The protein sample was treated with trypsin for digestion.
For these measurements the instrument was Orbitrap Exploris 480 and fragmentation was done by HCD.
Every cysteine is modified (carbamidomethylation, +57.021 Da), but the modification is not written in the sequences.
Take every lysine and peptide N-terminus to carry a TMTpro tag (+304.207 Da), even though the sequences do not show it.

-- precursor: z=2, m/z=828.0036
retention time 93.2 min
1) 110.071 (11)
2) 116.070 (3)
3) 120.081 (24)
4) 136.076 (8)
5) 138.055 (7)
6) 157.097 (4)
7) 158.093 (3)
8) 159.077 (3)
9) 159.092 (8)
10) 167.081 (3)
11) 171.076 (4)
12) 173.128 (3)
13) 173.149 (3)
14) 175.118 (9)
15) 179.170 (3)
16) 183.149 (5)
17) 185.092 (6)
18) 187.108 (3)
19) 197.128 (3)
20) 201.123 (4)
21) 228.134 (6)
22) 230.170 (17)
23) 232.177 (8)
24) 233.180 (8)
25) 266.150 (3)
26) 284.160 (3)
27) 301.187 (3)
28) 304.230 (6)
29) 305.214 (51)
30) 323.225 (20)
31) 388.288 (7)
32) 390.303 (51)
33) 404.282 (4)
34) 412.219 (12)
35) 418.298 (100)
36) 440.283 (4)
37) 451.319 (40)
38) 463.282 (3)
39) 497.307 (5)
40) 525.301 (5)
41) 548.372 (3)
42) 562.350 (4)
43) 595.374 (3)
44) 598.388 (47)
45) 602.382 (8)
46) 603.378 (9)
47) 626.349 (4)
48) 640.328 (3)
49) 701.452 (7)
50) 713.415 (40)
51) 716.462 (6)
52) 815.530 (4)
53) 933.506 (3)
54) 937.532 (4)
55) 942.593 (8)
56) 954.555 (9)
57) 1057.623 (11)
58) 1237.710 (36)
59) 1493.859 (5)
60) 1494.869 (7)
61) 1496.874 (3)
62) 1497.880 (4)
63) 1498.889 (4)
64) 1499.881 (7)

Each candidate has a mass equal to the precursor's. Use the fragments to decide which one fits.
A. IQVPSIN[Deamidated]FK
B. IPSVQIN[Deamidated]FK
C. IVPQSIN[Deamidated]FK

Answer: B, IPSVQIN[Deamidated]FK. Compare the matched b and y ions: 7 for A, 10 for B and 7 for C.

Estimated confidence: 0.99
Ion assignments: {"b1+": 418.298, "a1+": 390.303, "whole tag": 305.214, "y2+": 598.388, "y3+": 713.415, "y1+": 451.319, "y8+": 1237.710, "imm F": 120.081, "int(PSVQ)": 412.219, "b7+": 1057.623, "y5+": 954.555, "b3+": 602.382, "b6+": 942.593, "b4+": 701.452, "int(PS)": 185.092, "int(VQ)": 228.134, "int(PSVQI)": 525.301, "y5-NH3+": 937.532, "int(PS-CO)": 157.097, "int(PSV-H2O)": 266.150, "int(PSV)": 284.160, "int(PSVQIN[Deamidated])": 640.328, "int(SV)": 187.108, "int(PS-H2O)": 167.081}